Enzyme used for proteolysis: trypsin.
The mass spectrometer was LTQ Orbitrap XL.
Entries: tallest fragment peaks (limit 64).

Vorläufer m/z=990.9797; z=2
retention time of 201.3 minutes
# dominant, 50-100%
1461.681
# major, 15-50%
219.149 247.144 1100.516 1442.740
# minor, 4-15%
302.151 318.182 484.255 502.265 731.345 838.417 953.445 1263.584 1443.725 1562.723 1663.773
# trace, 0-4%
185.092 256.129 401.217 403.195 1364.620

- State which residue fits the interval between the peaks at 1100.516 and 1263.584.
  The distance between the peaks is 163.068, which fits the residue mass of tyrosine (Y), 163.063.

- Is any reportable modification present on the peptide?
  Modifications to report: none.

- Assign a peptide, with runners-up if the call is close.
  VFATTPTYFDYNWTVR - 0.99

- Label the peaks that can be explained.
  a2 = 219.149 | b2 = 247.144 | b3 = 318.182 | b4-H2O = 401.217 | b5-H2O = 502.265 | y11++ = 731.345 | y6 = 838.417 | y7 = 953.445 | y8 = 1100.516 | y9 = 1263.584 | y10 = 1364.620 | y11 = 1461.681 | y12 = 1562.723 | y13 = 1663.773

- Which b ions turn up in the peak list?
  b2 and b3.

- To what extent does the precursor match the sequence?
  Theoretical m/z 990.9782; mass error +1.6 ppm.

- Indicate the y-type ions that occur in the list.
  y6, y7, y8, y9, y10, y11, y12 and y13.